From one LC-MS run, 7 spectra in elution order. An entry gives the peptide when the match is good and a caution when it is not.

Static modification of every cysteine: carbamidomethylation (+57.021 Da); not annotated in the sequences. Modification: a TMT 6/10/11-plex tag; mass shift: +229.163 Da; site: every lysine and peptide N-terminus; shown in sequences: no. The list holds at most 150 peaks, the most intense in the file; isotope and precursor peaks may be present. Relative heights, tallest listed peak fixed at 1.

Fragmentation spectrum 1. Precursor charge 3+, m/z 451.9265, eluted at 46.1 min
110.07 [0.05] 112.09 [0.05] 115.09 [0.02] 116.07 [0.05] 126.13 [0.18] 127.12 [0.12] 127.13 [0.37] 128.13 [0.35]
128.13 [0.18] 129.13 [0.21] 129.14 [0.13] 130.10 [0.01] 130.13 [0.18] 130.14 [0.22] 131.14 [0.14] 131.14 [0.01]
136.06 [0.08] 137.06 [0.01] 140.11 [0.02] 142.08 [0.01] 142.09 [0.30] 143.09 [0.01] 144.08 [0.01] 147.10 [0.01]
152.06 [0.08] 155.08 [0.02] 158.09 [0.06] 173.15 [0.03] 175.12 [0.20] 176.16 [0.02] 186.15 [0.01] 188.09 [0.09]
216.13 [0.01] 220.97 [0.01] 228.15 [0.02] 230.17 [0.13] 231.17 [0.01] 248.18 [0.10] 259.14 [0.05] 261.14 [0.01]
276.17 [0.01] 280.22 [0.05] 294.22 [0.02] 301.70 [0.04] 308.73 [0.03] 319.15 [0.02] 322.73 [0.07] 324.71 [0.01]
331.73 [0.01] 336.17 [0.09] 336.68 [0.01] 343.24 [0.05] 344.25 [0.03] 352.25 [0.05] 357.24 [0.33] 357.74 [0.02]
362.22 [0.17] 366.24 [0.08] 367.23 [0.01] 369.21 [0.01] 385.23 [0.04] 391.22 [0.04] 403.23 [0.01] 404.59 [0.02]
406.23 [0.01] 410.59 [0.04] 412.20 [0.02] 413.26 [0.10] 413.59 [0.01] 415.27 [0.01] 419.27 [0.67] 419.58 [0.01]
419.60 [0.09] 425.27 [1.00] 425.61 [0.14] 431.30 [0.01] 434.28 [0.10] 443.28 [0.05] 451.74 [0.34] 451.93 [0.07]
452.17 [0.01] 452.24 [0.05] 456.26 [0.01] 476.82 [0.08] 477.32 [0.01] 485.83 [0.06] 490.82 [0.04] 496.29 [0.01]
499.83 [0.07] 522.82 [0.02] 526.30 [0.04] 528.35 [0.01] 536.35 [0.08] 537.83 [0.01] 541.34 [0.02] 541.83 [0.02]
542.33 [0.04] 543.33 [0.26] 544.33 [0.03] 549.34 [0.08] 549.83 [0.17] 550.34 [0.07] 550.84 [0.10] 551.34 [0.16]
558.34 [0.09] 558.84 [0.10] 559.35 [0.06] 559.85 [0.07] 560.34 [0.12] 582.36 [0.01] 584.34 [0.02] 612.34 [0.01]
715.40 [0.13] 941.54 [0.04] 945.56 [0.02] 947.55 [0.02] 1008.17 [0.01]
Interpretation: KGS[Phospho]PGLTR (confidence 98%)
Modified residues: phosphorylation on S3; Calculated mass: 1352.7583 Da; Intensity explained: 46%
Matched peaks: 112.09 imm R-NH3; 126.13 tag reporter; 127.12 tag reporter; 127.13 tag reporter; 128.13 tag reporter; 128.13 tag reporter; 129.13 tag reporter; 129.14 tag reporter; 130.13 tag reporter; 130.14 tag reporter; 131.14 tag reporter; 131.14 tag reporter; 158.09 y1-NH3; 175.12 y1; 230.17 tag ion; 231.17 tag ion iso1; 259.14 y2-NH3; 276.17 y2; 294.22 b1^2+; 322.73 b2^2+; 357.24 b3-H3PO4^2+; 357.74 b3-H3PO4^2+ iso1; 369.21 int. PGLT; 406.23 b3^2+; 419.27 parent-H3PO4^3+; 419.60 parent-H3PO4^3+ iso1; 434.28 b5-H3PO4^2+; 451.93 parent^3+; 490.82 b6-H3PO4^2+; 526.30 y5-NH3; 541.34 b7-H3PO4^2+; 543.33 y5; 544.33 y5 iso1; 612.34 y6-H3PO4

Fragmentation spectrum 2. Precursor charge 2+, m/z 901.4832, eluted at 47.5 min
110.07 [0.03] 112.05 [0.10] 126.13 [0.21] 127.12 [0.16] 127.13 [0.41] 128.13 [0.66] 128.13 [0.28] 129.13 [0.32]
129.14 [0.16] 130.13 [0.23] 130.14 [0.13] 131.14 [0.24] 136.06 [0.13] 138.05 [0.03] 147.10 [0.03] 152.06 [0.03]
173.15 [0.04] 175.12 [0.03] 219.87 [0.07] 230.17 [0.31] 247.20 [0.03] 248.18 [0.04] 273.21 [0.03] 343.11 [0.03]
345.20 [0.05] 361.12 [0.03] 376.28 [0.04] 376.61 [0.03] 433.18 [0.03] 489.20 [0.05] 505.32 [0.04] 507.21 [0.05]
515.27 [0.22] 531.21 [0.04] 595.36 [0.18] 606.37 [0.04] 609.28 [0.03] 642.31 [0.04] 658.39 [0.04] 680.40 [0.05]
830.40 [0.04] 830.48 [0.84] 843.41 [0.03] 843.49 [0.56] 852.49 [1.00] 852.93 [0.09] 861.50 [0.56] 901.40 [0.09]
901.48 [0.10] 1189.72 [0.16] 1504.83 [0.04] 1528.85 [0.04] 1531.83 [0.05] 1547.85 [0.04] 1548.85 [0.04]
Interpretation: DTS[Phospho]PEKTEK (confidence 90%) / DT[Phospho]SPEKTEK (confidence 5%)
Modified residues: phosphorylation on S3; Calculated mass: 1800.9479 Da; Intensity explained: 59%
Matched peaks for the first candidate: 126.13 tag reporter; 127.12 tag reporter; 127.13 tag reporter; 128.13 tag reporter; 128.13 tag reporter; 129.13 tag reporter; 129.14 tag reporter; 130.13 tag reporter; 130.14 tag reporter; 131.14 tag reporter; 230.17 tag ion; 345.20 b1; 376.28 y1; 505.32 y2; 515.27 b3-H3PO4; 595.36 y6^2+; 606.37 y3; 680.40 y8-H3PO4^2+; 852.49 parent-H3PO4^2+; 901.48 parent^2+; 1189.72 y6

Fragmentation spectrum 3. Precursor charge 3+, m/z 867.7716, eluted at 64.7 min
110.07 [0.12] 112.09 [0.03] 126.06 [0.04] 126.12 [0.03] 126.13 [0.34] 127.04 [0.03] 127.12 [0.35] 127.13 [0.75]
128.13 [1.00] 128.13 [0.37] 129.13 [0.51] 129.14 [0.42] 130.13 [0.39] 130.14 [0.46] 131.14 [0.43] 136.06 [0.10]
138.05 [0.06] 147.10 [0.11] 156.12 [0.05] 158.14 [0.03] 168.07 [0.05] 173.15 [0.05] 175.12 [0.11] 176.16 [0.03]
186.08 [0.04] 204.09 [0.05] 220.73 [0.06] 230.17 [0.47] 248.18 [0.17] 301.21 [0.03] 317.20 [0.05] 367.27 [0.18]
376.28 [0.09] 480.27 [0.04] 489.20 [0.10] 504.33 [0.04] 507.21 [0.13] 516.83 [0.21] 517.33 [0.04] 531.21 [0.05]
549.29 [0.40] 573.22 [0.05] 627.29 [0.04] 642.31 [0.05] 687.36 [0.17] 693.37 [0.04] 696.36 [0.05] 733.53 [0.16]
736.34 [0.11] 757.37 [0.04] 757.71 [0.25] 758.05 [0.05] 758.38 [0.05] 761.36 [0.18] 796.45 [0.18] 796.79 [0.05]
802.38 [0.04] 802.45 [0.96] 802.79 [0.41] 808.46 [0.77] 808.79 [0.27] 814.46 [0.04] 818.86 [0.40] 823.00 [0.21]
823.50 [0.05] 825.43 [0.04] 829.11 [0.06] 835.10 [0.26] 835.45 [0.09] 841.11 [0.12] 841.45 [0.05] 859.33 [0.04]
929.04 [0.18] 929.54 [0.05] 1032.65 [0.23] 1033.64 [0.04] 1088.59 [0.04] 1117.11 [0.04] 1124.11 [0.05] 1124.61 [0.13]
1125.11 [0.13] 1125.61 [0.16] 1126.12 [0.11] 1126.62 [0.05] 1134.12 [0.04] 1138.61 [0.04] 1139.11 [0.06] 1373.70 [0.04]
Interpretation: SYS[Phospho]PDGKES[Phospho]PSDKK (confidence 99%)
Modified residues: phosphorylation on S3 and phosphorylation on S9; Calculated mass: 2600.2948 Da; Intensity explained: 53%; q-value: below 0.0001
Matched peaks: 126.12 tag reporter; 126.13 tag reporter; 127.12 tag reporter; 127.13 tag reporter; 128.13 tag reporter; 128.13 tag reporter; 129.13 tag reporter; 129.14 tag reporter; 130.13 tag reporter; 130.14 tag reporter; 131.14 tag reporter; 230.17 tag ion; 317.20 b1; 367.27 y2^2+; 376.28 y1; 480.27 b2; 516.83 y5^2+; 517.33 y5^2+ iso1; 549.29 b3-H3PO4; 733.53 y2; 736.34 b9-H3PO4^2+; 761.36 b5-H3PO4; 823.00 y9-H3PO4^2+; 823.50 y9-H3PO4^2+ iso1; 929.04 y11-H3PO4^2+; 929.54 y11-H3PO4^2+ iso1; 1032.65 y5

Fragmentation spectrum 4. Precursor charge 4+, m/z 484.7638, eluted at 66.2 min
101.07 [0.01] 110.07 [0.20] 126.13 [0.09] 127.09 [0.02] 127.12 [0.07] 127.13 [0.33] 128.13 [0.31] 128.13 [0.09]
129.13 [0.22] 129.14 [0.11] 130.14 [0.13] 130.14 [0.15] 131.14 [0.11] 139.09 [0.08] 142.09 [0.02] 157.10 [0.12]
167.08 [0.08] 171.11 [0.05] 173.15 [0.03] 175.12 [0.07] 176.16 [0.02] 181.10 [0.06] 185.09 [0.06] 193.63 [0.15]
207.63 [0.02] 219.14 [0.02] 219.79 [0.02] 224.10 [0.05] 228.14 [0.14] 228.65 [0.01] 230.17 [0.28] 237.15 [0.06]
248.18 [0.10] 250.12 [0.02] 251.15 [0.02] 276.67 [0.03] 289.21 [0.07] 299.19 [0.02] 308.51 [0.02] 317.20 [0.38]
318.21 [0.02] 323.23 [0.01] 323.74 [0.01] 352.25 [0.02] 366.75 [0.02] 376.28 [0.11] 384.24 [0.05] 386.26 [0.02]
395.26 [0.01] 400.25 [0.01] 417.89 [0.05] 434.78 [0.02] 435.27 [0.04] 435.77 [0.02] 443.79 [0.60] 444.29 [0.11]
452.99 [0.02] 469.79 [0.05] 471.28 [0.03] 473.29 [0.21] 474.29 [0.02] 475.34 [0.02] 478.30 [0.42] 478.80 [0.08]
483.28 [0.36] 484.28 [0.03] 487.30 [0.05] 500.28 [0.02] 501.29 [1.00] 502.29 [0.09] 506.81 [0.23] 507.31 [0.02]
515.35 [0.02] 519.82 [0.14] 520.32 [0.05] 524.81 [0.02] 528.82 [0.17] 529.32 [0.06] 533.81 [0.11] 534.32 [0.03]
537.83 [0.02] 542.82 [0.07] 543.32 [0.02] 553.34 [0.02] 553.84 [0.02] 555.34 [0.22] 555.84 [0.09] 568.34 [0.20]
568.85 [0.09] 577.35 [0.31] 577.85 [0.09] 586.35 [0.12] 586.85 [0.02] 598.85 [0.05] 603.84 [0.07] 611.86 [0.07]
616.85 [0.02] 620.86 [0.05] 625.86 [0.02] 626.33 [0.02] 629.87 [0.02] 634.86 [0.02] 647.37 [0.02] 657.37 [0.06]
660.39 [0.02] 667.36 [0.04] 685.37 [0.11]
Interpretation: SPSPSPTS[Phospho]PGSLRK (confidence 80%) / SPSPSPT[Phospho]SPGSLRK (confidence 10%)
Matched peaks for the first candidate: 126.13 tag reporter; 127.12 tag reporter; 127.13 tag reporter; 128.13 tag reporter; 128.13 tag reporter; 129.13 tag reporter; 129.14 tag reporter; 130.14 tag reporter; 130.14 tag reporter; 131.14 tag reporter; 157.10 int. PS-CO; 167.08 int. PS-H2O; 185.09 int. PS; 230.17 tag ion; 289.21 a1; 317.20 b1; 318.21 b1 iso1; 323.23 y3^2+; 366.75 y4^2+; 376.28 y1; 386.26 a2; 395.26 y5^2+; 417.89 y9^3+; 434.78 y6-H2O^2+; 435.27 y6-NH3^2+; 435.77 y6-NH3^2+ iso1; 443.79 y6^2+; 444.29 y6^2+ iso1; 473.29 a3; 474.29 a3 iso1; 478.30 y7-H3PO4^2+; 478.80 y7-H3PO4^2+ iso1; 501.29 b3; 502.29 b3 iso1; 515.35 y2-NH3; 528.82 y8-H3PO4^2+; 529.32 y8-H3PO4^2+ iso1; 577.35 y9-H3PO4^2+; 577.85 y9-H3PO4^2+ iso1; 620.86 y10-H3PO4^2+; 626.33 y9^2+; 657.37 a5; 667.36 b5-H2O; 685.37 b5

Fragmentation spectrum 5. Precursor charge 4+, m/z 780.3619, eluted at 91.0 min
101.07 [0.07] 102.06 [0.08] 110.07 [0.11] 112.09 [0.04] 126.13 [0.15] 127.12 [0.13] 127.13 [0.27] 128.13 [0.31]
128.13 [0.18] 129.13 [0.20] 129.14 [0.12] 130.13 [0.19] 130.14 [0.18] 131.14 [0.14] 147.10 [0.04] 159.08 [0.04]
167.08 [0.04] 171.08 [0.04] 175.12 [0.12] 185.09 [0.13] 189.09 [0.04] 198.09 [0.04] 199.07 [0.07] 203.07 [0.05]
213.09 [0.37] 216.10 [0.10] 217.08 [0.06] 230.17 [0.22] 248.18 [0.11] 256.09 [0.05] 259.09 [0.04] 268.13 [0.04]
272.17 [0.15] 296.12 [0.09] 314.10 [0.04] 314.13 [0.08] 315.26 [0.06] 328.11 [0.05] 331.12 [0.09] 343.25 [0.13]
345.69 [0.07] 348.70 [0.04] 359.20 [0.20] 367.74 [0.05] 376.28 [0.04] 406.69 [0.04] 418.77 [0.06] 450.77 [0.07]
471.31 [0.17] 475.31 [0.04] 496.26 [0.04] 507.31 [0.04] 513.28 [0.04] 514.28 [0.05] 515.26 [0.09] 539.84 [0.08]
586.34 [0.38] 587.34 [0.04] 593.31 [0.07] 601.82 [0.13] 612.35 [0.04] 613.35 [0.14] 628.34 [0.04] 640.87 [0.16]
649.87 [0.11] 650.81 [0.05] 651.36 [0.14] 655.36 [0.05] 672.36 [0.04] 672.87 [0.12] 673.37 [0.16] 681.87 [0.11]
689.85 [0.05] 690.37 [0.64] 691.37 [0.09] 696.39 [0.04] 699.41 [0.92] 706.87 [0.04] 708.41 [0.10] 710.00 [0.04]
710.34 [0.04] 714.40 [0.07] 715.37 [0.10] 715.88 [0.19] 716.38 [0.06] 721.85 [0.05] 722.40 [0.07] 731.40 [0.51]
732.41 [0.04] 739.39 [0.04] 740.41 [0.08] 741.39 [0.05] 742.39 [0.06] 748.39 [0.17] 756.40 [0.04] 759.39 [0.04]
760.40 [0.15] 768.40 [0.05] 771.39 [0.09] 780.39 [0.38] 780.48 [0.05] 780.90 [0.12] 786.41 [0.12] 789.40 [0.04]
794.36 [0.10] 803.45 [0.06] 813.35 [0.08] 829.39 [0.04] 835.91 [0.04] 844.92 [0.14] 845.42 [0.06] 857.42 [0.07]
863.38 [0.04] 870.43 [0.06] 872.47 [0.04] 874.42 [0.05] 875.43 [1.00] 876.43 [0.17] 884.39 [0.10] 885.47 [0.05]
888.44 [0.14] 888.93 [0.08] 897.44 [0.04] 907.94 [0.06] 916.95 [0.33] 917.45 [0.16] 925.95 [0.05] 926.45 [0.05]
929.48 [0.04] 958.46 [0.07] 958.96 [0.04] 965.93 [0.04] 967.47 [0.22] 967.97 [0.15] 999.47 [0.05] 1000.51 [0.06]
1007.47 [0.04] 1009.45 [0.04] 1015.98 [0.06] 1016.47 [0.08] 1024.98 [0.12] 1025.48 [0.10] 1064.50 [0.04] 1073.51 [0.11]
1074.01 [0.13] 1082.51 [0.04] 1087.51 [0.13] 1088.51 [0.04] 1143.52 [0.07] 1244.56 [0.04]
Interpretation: LQDSSDPDTGSEEEVSSRLS[Phospho]PPHSPR (confidence 95%)
Modified residues: phosphorylation on S20; Calculated mass: 3117.4091 Da; Intensity explained: 61%
Matched peaks: 101.07 imm Q; 102.06 imm E; 110.07 imm H; 112.09 imm R-NH3; 126.13 tag reporter; 127.12 tag reporter; 127.13 tag reporter; 128.13 tag reporter; 128.13 tag reporter; 129.13 tag reporter; 129.14 tag reporter; 130.13 tag reporter; 130.14 tag reporter; 131.14 tag reporter; 159.08 int. TG; 167.08 int. SP-H2O; 175.12 y1; 185.09 int. SP; 189.09 int. DT-CO; 199.07 int. DT-H2O; 203.07 int. DS; 213.09 int. DP; 217.08 int. DT; 230.17 tag ion; 259.09 int. EE; 272.17 y2; 296.12 int. PDT-H2O; 314.13 int. PDT; 315.26 a1; 328.11 int. DPD; 331.12 int. QDS; 343.25 b1; 345.69 y6^2+; 359.20 y3; 471.31 b2; 496.26 y4; 586.34 b3; 587.34 b3 iso1; 593.31 y5; 601.82 y11-H3PO4^2+; 650.81 y11^2+; 651.36 y12-H3PO4^2+; 655.36 b4-H2O; 672.36 y6-H2O; 673.37 b4; 690.37 y6; 691.37 y6 iso1; 715.88 y13-H3PO4^2+; 716.38 y13-H3PO4^2+ iso1; 732.41 a5; 742.39 b5-H2O; 759.39 y7-H3PO4; 760.40 b5; 829.39 y14^2+; 844.92 y15-H3PO4^2+; 845.42 y15-H3PO4^2+ iso1; 857.42 b6-H2O; 872.47 y8-H3PO4; 875.43 b6; 876.43 b6 iso1; 888.44 y16-H3PO4^2+; 888.93 y16-H3PO4^2+ iso1; 916.95 y17-H3PO4^2+; 917.45 y17-H3PO4^2+ iso1; 965.93 y17^2+; 967.47 y18-H3PO4^2+; 967.97 y18-H3PO4^2+ iso1; 1016.47 y18^2+; 1024.98 y19-H3PO4^2+; 1025.48 y19-H3PO4^2+ iso1; 1073.51 y20-H3PO4^2+; 1074.01 y20-H3PO4^2+ iso1; 1087.51 b8; 1088.51 b8 iso1

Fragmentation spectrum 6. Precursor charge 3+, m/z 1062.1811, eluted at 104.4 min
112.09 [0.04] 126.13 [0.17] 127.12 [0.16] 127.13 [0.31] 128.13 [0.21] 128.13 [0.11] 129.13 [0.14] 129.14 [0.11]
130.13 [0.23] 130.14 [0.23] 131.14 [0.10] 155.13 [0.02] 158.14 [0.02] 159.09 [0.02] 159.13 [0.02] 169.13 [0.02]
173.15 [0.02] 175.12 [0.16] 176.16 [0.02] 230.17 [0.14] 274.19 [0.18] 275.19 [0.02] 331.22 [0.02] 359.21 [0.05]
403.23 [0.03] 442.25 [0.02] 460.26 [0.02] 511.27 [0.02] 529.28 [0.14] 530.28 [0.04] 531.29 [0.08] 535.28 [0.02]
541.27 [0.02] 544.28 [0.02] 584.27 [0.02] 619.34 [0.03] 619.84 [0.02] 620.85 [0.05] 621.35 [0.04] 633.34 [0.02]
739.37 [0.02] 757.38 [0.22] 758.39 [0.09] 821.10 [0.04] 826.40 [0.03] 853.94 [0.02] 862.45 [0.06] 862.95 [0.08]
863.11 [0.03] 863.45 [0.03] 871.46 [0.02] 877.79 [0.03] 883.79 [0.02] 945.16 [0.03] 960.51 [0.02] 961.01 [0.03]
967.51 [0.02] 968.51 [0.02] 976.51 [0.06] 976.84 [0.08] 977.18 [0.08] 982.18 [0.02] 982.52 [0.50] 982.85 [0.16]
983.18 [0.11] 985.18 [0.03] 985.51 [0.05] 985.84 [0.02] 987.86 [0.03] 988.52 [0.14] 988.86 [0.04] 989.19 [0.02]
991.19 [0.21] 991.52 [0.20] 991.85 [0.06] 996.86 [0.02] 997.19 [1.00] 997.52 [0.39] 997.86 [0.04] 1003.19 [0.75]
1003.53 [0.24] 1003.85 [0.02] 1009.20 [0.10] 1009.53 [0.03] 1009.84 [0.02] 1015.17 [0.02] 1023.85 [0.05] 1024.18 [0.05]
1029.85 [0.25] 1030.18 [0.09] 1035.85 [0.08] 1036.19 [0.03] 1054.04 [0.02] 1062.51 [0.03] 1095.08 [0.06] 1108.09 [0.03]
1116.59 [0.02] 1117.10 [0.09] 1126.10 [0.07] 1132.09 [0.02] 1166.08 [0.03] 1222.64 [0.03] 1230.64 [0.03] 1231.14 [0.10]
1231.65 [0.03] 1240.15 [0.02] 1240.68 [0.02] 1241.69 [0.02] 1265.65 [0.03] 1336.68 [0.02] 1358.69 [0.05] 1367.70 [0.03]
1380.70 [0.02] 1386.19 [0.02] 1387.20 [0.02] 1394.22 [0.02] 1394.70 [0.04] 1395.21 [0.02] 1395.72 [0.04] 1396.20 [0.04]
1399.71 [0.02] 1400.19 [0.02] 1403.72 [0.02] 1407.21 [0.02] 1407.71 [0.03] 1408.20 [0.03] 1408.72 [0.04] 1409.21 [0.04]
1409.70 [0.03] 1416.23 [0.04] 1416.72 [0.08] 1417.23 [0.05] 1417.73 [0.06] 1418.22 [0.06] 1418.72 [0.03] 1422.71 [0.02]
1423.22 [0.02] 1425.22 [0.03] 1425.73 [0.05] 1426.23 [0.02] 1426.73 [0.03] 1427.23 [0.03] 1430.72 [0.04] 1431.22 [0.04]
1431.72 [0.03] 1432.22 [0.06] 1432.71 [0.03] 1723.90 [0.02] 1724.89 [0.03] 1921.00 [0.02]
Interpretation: ETS[Phospho]PTRGEPVPAWEGKS[Phospho]PEQEVR (confidence 95%)
Modified residues: phosphorylation on S3 and phosphorylation on S17; Calculated mass: 3183.5045 Da; Intensity explained: 33%
Matched peaks: 112.09 imm R-NH3; 126.13 tag reporter; 127.12 tag reporter; 127.13 tag reporter; 128.13 tag reporter; 128.13 tag reporter; 129.13 tag reporter; 129.14 tag reporter; 130.13 tag reporter; 130.14 tag reporter; 131.14 tag reporter; 159.09 imm W; 175.12 y1; 230.17 tag ion; 274.19 y2; 275.19 y2 iso1; 331.22 a1; 359.21 b1; 403.23 y3; 442.25 b2-H2O; 460.26 b2; 529.28 b3-H3PO4; 530.28 b3-H3PO4 iso1; 531.29 y4; 535.28 b8-H3PO4^2+; 541.27 int. PTRGE; 584.27 b8^2+; 620.85 y9-H3PO4^2+; 621.35 y9-H3PO4^2+ iso1; 633.34 b10-H3PO4^2+; 739.37 y6-H2O; 757.38 y6; 758.39 y6 iso1; 826.40 y7-H3PO4; 862.45 y13-H3PO4^2+; 862.95 y13-H3PO4^2+ iso1; 863.45 y13-H3PO4^2+ iso2; 960.51 y15-H3PO4^2+; 961.01 y15-H3PO4^2+ iso1; 1230.64 y20-H3PO4^2+; 1240.68 y9-H3PO4; 1241.69 y9-H3PO4 iso1; 1723.90 y13-H3PO4

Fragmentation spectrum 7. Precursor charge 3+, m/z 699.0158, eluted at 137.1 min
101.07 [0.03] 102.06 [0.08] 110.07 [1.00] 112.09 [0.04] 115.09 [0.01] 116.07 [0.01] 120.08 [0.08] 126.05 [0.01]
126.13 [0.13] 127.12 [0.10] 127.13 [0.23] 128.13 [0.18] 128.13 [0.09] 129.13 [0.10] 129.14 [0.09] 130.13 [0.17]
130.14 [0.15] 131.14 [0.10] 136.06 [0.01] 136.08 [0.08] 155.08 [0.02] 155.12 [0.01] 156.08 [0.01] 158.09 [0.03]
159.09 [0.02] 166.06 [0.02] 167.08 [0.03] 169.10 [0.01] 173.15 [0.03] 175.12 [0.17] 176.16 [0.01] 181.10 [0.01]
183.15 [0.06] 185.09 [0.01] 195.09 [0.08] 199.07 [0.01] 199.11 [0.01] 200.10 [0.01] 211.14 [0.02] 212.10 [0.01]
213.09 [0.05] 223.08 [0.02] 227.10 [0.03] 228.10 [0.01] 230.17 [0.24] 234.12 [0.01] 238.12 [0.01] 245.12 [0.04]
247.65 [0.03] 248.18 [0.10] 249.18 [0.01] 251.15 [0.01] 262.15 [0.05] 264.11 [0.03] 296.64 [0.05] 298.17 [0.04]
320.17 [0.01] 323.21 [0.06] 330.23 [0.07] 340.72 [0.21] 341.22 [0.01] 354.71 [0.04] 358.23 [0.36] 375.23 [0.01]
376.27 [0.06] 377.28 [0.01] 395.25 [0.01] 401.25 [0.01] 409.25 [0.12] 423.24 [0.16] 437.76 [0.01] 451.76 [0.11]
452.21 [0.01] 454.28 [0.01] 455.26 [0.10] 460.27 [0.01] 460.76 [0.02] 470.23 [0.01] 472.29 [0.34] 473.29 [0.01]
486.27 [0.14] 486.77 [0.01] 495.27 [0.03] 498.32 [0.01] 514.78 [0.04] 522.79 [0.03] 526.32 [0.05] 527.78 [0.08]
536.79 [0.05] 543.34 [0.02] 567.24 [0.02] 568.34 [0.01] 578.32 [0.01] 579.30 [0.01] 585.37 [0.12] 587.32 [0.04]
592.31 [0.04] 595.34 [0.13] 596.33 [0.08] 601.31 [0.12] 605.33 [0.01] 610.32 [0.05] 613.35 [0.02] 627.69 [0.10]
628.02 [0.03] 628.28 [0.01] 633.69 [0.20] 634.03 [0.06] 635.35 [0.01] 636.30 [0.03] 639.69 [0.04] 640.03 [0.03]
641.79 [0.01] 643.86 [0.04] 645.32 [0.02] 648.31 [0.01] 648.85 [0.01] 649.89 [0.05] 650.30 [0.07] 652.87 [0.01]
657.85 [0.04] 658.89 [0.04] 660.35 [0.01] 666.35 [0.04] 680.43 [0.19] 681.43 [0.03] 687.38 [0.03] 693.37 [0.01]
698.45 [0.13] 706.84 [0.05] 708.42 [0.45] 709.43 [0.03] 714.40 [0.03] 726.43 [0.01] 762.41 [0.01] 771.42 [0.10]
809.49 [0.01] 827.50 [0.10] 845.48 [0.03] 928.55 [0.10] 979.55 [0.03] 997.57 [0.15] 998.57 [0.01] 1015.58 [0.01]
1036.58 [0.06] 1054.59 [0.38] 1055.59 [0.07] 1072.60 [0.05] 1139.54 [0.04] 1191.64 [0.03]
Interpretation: QPAS[Phospho]LHGS[Phospho]TELLPLSR (confidence 80%) / QPAS[Phospho]LHGST[Phospho]ELLPLSR (confidence 15%)
Matched peaks for the first candidate: 101.07 imm Q; 102.06 imm E; 110.07 imm H; 112.09 imm R-NH3; 126.13 tag reporter; 127.12 tag reporter; 127.13 tag reporter; 128.13 tag reporter; 128.13 tag reporter; 129.13 tag reporter; 129.14 tag reporter; 130.13 tag reporter; 130.14 tag reporter; 131.14 tag reporter; 158.09 y1-NH3; 169.10 int. PA; 175.12 y1; 183.15 int. LP-CO; 195.09 int. HG; 211.14 int. LP; 230.17 tag ion; 245.12 y2-NH3; 251.15 int. LH; 262.15 y2; 298.17 int. PLS; 330.23 a1; 358.23 b1; 375.23 y3; 423.24 b6-H3PO4^2+; 451.76 b7-H3PO4^2+; 454.28 y4-H2O; 455.26 y4-NH3; 472.29 y4; 473.29 y4 iso1; 498.32 a3; 526.32 b3; 568.34 y5-NH3; 585.37 y5; 595.34 b4-H3PO4; 596.33 y11-H3PO4^2+; 645.32 y11^2+; 650.30 b10-H3PO4^2+; 652.87 y12-H3PO4^2+; 666.35 parent-H3PO4^3+; 706.84 b11-H3PO4^2+; 708.42 b5-H3PO4; 709.43 b5-H3PO4 iso1; 809.49 y7-H2O; 827.50 y7; 845.48 b6-H3PO4; 928.55 y8; 997.57 y9-H3PO4; 998.57 y9-H3PO4 iso1; 1054.59 y10-H3PO4; 1055.59 y10-H3PO4 iso1; 1191.64 y11-H3PO4

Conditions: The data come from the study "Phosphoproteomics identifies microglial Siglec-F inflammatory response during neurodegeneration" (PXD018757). Taxon: Mus musculus. Recorded for this sample: method: TMT labelled, phosphopeptide enrichment, LC-MS/MS. Protease for the digest: trypsin. Note that fragmentation was by HCD.